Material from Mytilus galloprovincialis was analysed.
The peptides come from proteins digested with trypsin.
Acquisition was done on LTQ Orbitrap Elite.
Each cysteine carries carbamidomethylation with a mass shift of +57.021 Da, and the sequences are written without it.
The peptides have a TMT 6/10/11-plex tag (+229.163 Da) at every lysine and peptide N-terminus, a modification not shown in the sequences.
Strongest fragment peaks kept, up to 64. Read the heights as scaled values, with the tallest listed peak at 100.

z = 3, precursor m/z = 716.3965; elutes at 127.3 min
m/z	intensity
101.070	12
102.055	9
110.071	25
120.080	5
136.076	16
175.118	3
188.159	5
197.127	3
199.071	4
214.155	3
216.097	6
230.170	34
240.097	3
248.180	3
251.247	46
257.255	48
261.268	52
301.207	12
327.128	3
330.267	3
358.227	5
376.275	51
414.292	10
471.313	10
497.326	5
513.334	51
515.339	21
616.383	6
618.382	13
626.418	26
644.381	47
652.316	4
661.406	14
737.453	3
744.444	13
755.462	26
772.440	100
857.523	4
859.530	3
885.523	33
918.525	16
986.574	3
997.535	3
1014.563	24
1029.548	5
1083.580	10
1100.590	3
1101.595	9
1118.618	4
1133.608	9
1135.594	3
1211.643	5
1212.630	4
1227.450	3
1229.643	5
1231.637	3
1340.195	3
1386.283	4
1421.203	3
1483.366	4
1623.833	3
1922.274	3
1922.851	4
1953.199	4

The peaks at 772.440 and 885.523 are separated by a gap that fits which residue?
The residue matching the gap of 113.083 is leucine or isoleucine (L/I), residue mass 113.084.

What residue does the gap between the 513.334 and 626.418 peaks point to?
The distance between the peaks is 113.084, which fits the residue mass of leucine or isoleucine (L/I), 113.084.

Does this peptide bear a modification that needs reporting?
Negative.

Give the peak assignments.
101.070 [imm. Q], 102.055 [imm. E], 110.071 [imm. H], 136.076 [imm. Y], 216.097 [int SQ], 230.170 [intact tag], 301.207 [b1], 376.275 [y1], 414.292 [b2], 497.326 [b3-18], 513.334 [y2], 515.339 [b3], 616.383 [a4], 626.418 [y3], 644.381 [b4], 737.453 [y4-18], 744.444 [a5], 755.462 [y4], 772.440 [b5], 857.523 [a6], 885.523 [b6], 918.525 [y5], 986.574 [a7], 997.535 [b7-17], 1014.563 [b7], 1029.548 [y6-17], 1083.580 [b8-18], 1101.595 [b8], 1133.608 [y7], 1211.643 [b9-18], 1212.630 [b9-17]

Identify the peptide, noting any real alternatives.
ALTEQLESQYELHK, high, 99%

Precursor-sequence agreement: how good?
Computed m/z 716.3965, giving 0.0 ppm error.